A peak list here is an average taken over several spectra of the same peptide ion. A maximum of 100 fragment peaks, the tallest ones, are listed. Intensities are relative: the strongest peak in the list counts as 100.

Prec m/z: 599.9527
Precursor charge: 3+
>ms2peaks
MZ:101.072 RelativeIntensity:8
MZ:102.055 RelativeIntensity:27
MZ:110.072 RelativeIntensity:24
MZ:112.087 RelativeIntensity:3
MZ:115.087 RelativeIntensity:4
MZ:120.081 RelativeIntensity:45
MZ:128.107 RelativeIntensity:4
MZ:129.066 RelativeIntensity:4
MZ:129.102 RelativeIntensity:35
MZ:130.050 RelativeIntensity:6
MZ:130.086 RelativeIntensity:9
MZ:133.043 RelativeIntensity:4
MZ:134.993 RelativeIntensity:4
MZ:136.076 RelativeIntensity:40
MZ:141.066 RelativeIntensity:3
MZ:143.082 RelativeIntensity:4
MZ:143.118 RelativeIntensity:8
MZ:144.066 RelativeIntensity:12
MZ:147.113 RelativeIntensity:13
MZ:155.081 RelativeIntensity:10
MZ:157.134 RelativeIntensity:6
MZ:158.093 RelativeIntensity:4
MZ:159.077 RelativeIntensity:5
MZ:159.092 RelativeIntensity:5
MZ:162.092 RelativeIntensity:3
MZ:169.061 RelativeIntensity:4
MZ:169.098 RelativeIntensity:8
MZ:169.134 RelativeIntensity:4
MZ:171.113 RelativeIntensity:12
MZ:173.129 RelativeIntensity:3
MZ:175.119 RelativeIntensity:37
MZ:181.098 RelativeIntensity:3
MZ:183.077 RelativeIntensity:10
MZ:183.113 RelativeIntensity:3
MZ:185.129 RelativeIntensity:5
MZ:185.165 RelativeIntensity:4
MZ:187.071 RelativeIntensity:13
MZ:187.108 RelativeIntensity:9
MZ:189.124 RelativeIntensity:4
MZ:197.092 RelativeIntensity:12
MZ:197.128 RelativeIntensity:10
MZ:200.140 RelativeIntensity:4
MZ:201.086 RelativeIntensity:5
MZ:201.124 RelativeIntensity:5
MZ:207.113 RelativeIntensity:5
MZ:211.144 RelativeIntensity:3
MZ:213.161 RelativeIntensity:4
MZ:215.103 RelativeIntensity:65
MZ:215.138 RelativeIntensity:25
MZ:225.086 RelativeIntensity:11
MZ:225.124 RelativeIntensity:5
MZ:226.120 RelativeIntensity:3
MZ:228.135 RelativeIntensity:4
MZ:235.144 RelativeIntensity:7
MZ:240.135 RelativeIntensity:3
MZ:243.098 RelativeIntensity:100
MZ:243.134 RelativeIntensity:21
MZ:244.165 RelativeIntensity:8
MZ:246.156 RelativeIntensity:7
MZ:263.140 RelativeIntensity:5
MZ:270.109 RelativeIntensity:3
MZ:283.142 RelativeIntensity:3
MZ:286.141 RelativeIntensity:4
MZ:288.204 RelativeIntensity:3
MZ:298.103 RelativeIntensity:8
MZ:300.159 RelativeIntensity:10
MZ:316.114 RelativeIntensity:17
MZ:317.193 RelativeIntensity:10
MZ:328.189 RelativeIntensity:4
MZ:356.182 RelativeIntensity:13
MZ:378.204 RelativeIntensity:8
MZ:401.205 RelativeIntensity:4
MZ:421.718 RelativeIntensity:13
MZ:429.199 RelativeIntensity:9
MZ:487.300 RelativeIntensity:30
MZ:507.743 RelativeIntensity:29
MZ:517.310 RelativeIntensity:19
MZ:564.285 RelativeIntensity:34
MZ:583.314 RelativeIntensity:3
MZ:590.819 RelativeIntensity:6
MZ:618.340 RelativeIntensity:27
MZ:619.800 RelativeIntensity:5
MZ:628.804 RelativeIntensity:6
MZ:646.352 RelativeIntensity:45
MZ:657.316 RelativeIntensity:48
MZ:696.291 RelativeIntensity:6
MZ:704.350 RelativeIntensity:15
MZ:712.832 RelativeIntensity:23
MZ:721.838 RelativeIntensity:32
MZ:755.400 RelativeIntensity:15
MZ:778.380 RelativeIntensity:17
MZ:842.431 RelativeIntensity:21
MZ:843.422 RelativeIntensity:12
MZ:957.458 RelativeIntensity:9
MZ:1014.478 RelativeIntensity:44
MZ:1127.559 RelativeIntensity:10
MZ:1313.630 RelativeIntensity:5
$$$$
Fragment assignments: immonium E = 102.055; immonium H = 110.072; immonium R-NH3 = 112.087; AA-CO internal = 115.087; AA internal = 143.082; IG-CO internal = 143.118; LA-CO internal = 157.134; y1-NH3 = 158.093; EG-CO internal = 159.077; EG-H2O internal = 169.061; IG internal = 171.113; y1 = 175.119; LA internal = 185.129; EG internal = 187.071; a2 = 215.103; EI-CO internal = 215.138; b2-H2O = 225.086; EI-H2O internal = 225.124; b2 = 243.098; EI internal = 243.134; y2 = 246.156; IGD internal = 286.141; EGE-H2O internal = 298.103; IEG internal = 300.159; EGE internal = 316.114; y3 = 317.193; a3 = 328.189; b3 = 356.182; y7++ = 378.204; y8++ = 421.718; EIEG internal = 429.199; y5 = 487.300; y10++ = 507.743; y11++ = 564.285; y6 = 618.340; y12-H2O++ = 619.800; y12++ = 628.804; y13++ = 657.316; y14-H2O++ = 712.832; y14++ = 721.838; y7 = 755.400; y15++ = 778.380; y8 = 842.431; y8 isotope = 843.422; y9 = 957.458; y10 = 1014.478; y11 = 1127.559; y13 = 1313.630
Peptide: [Acetyl]-AEIEGEIGDSHMGLAAR (prob. 0.99)
Chemical formula: C74H120N22O28S | Explained intensity: 66%

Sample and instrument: Taxon: Escherichia coli. Note that fragmentation was by HCD.